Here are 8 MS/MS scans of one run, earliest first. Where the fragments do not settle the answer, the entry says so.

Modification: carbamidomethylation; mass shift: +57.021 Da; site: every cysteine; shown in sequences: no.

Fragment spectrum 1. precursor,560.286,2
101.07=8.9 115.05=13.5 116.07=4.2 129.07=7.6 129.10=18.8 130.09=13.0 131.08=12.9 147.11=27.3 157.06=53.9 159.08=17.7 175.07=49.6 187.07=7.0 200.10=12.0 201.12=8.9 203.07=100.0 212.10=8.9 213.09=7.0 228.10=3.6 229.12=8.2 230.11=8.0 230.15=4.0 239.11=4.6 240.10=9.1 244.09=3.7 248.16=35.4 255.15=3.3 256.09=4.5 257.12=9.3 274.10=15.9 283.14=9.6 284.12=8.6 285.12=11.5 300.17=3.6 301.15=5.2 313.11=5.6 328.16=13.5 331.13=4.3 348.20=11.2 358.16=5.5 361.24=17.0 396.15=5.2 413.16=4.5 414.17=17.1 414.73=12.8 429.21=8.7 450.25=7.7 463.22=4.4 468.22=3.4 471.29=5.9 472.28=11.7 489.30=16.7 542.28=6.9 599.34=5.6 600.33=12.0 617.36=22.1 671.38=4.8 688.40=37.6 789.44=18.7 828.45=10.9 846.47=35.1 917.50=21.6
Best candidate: SDAGTAQQLTK
P(correct): 0.99
Calculated mass: 1118.5568 Da
Matched intensity: 76%
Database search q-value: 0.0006
Specificity: one end was not made by the enzyme
Order not shown by the fragments: S1-D2
Interpreted peaks:
ion	m/z
Q immonium	101.07
int AG	129.07
y_1-H2O	129.10
y_1-NH3	130.09
int GT-CO	131.08
y_1	147.11
int GT	159.08
a_2	175.07
int DA	187.07
int AQ	200.10
b_2	203.07
int AGT-H2O	212.10
int AGT	230.11
y_2-H2O	230.15
int DAG	244.09
y_2	248.16
b_3-H2O	256.09
int QQ	257.12
b_3	274.10
int TAQ-H2O	283.14
int TAQ	301.15
b_4-H2O	313.11
int AQQ	328.16
b_4	331.13
y_3	361.24
y_8-H2O^2	414.73
int TAQQ	429.21
y_9-H2O^2	450.25
y_4-H2O	471.29
y_4-NH3	472.28
y_4	489.30
y_5-NH3	600.33
y_5	617.36
y_6-NH3	671.38
y_6	688.40
y_7	789.44
y_8-H2O	828.45
y_8	846.47
y_9	917.50

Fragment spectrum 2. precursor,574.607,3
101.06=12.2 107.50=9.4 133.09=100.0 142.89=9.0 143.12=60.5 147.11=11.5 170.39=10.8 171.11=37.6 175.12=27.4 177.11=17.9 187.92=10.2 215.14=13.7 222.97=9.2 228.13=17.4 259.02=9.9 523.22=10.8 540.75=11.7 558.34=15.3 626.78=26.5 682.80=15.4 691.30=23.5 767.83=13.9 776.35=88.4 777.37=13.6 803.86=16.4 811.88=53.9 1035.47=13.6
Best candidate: VAGLEGDNEEQNVGIR with a sodium ion in place of a proton (+21.982 Da); the site is not settled
P(correct): 0.90
Organism: Vibrio anguillarum
Interpreted peaks:
ion	m/z
a_2	143.12
b_2	171.11
y_1	175.12
b_3	228.13
y_9^2	540.75
y_5	558.34
y_11^2	626.78
y_12-NH3^2	682.80
y_12^2	691.30
y_14-NH3^2	767.83
y_14^2	776.35
y_15^2	811.88

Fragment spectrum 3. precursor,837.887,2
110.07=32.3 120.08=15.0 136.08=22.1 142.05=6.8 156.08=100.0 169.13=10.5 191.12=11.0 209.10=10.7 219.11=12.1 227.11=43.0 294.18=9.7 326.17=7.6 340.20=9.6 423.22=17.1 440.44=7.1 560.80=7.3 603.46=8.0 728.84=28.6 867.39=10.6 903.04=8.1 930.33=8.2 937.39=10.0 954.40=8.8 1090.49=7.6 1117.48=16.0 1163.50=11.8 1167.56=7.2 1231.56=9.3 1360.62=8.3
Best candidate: FAPPVENDTNSYIAH
P(correct): 0.75
Interpreted peaks:
ion	m/z
H immonium	110.07
F immonium	120.08
Y immonium	136.08
y_1	156.08
a_2	191.12
y_2-H2O	209.10
b_2	219.11
y_2	227.11
int PPV	294.18
int PVE	326.17
y_3	340.20
int PPVE	423.22
y_13^2	728.84
y_10	1163.50

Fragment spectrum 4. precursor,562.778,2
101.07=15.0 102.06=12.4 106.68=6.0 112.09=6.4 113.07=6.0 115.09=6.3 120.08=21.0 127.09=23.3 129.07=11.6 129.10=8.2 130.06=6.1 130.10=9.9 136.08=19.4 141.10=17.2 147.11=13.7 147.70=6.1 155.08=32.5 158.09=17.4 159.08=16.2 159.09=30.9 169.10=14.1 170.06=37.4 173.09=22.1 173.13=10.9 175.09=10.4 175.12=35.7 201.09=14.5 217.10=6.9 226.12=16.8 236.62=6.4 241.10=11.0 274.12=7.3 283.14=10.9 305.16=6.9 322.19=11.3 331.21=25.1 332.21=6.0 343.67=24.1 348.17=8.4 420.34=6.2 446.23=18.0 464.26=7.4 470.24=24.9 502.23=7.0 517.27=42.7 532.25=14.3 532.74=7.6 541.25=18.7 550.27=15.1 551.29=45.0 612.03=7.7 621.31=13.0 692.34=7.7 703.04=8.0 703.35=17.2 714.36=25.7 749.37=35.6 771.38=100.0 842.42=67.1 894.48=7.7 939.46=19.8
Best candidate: GAGPAGYSAAFR
P(correct): 0.99
Calculated mass: 1123.5411 Da
Matched intensity: 52%
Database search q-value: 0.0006
Organism: Vibrio anguillarum
Specificity: one end was not made by the enzyme
Order not shown by the fragments: G1-A2
Interpreted peaks:
ion	m/z
a_2	101.07
R-NH3 immonium	112.09
F immonium	120.08
int GP-CO	127.09
b_2	129.07
Y immonium	136.08
int PA-CO	141.10
int GP	155.08
a_3	158.09
int SA	159.08
int PA	169.10
y_1	175.12
int AGP	226.12
b_4	283.14
y_2-NH3	305.16
y_2	322.19
y_4	464.26
y_9^2	470.24
y_5	551.29
y_6	714.36
y_7	771.38
y_8	842.42
y_9	939.46

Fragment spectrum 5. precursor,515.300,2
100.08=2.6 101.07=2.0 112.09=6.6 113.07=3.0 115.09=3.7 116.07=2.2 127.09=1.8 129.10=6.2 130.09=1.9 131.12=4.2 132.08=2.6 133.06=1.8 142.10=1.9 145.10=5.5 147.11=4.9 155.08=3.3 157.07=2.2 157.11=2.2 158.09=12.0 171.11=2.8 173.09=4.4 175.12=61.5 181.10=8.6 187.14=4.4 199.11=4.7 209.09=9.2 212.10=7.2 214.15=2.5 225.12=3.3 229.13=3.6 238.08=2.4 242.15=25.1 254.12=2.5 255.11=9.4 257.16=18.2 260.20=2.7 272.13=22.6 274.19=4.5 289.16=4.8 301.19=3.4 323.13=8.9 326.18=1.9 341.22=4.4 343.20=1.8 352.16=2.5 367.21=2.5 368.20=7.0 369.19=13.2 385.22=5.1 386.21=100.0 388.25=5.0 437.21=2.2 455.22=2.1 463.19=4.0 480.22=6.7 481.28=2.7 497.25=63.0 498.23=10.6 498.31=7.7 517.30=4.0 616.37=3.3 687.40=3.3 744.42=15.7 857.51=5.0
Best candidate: ATLGAVEGALK
P(correct): 0.90
Calculated mass: 1028.5866 Da
Matched intensity: 12%
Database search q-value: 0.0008
Organism: Vibrio anguillarum
Specificity: one end was not made by the enzyme
Order not shown by the fragments: A1-T2, G8-A9
Interpreted peaks:
ion	m/z
y_1-H2O	129.10
y_1-NH3	130.09
a_2	145.10
y_1	147.11
b_2-H2O	155.08
b_2	173.09
y_2	260.20
b_4	343.20
y_4	388.25
y_5	517.30
y_6	616.37
y_7	687.40
y_8	744.42
y_9	857.51

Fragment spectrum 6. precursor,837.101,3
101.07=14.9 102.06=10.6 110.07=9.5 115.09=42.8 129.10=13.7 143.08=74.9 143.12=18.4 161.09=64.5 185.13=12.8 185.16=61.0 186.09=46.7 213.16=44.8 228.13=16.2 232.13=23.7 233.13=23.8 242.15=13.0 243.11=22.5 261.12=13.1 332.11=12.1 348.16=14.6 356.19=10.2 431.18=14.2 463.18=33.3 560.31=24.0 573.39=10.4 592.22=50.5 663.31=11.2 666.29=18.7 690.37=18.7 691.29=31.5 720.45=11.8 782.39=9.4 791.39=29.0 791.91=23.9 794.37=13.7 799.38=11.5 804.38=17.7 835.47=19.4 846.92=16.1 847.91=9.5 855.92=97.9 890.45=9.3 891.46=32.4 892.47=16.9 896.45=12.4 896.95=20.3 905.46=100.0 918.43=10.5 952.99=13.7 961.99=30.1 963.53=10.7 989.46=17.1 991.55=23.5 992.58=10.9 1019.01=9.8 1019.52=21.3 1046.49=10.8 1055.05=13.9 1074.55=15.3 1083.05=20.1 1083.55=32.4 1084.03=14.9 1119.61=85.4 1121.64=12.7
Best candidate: VIIKHEN(deam)GVQPYSDEVINAGIAAA
P(correct): 0.98
Calculated mass: 2508.2860 Da
Matched intensity: 80%
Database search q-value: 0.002
Organism: Vibrio anguillarum
Order not shown by the fragments: V1-I2, I3-E6, P11-Y12, S13-D14, A19-G20
Interpreted peaks:
ion	m/z
Q immonium	101.07
E immonium	102.06
H immonium	110.07
y_2-H2O	143.08
y_2	161.09
int IA	185.13
a_2	185.16
int NA	186.09
b_2	213.16
int VQ	228.13
y_3	232.13
int PY-CO	233.13
int AGI	242.15
int NAG	243.11
int PY	261.12
int SDE	332.11
int PYS	348.16
int INAG	356.19
int SDEV	431.18
int PYSD	463.18
b_10^2	560.31
b_5-H2O	573.39
int PYSDE	592.22
b_12^2	690.37
int PYSDEV	691.29
b_6	720.45
b_14-H2O^2	782.39
b_14^2	791.39
b_7	835.47
b_15-H2O^2	846.92
b_15^2	855.92
b_8	892.47
b_16-H2O^2	896.45
b_16-NH3^2	896.95
b_16^2	905.46
b_17-H2O^2	952.99
b_17^2	961.99
b_9	991.55
b_18^2	1019.01
b_18^2 iso1	1019.52
b_20-NH3^2	1074.55
b_20^2	1083.05
y_21-H2O^2	1083.55
y_21-NH3^2	1084.03
b_10	1119.61

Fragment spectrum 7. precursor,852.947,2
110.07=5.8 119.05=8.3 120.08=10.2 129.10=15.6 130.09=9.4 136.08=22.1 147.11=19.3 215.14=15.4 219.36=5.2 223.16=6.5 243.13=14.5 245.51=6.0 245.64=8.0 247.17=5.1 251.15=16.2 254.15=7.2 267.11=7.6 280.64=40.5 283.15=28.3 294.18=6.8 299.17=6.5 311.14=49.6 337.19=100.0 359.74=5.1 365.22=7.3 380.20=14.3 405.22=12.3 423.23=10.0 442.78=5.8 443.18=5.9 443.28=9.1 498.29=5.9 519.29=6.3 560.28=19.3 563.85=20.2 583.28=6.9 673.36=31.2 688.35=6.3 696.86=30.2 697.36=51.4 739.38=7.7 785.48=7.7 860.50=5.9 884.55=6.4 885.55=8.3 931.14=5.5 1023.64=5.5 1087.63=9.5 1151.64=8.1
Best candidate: YFMIGAVALGVAM(ox)AFK
P(correct): 0.85
Calculated mass: 1703.8779 Da
Matched intensity: 25%
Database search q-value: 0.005
Order not shown by the fragments: Y1-F2, M3-L9, G10-M13
Interpreted peaks:
ion	m/z
F immonium	120.08
y_1-H2O	129.10
y_1-NH3	130.09
Y immonium	136.08
y_1	147.11
a_2	283.15
y_2	294.18
int GAVA	299.17
b_2	311.14
y_3	365.22
y_7	739.38

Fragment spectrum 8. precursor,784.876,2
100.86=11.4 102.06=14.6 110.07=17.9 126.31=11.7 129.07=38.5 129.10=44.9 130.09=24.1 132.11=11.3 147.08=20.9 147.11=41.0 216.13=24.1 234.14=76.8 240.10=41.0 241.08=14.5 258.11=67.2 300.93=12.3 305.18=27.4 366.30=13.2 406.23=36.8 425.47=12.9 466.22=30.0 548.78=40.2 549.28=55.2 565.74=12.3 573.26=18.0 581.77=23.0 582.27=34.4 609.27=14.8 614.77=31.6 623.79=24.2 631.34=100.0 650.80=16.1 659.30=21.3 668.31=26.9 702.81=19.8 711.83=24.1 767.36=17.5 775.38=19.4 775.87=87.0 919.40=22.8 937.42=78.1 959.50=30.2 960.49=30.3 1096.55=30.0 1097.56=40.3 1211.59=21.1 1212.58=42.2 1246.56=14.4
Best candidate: EQVDHGRDPQTASK isolated at M+1
P(correct): 0.99
Calculated mass: 1566.7386 Da
Matched intensity: 75%
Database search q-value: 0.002
Organism: Vibrio anguillarum
Order not shown by the fragments: E1-Q2, G6-D8, P9-Q10
Interpreted peaks:
ion	m/z
a_1	102.06
H immonium	110.07
y_1-H2O	129.10
y_1-NH3	130.09
y_1	147.11
y_2-H2O	216.13
y_2	234.14
b_2-H2O	240.10
b_2-NH3	241.08
b_2	258.11
y_3	305.18
y_4	406.23
int DHGR	466.22
y_10^2	548.78
y_10^2 iso1	549.28
b_10-NH3^2	573.26
b_10^2	581.77
b_10^2 iso1	582.27
b_5	609.27
b_11-NH3^2	623.79
y_6	631.34
b_12-NH3^2	659.30
b_13-NH3^2	702.81
parent-H2O^2	775.38
parent-NH3^2	775.87
b_8-H2O	919.40
b_8	937.42
y_9	959.50
y_10	1096.55
y_11	1211.59
b_11-NH3	1246.56

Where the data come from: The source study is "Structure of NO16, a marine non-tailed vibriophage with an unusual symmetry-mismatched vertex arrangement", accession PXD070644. The study's record names Vibrio anguillarum and Elsinorevirus NO16. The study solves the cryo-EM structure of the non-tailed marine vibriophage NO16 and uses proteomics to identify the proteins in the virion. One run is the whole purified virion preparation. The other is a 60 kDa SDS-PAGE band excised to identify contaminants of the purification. Sample conditions: strain: NO16; material: purified virions; extract: S-Trap trypsin digestion; genome: MH730557. The protease used was trypsin. For these measurements the instrument was Orbitrap Exploris 240 and fragmentation was done by HCD.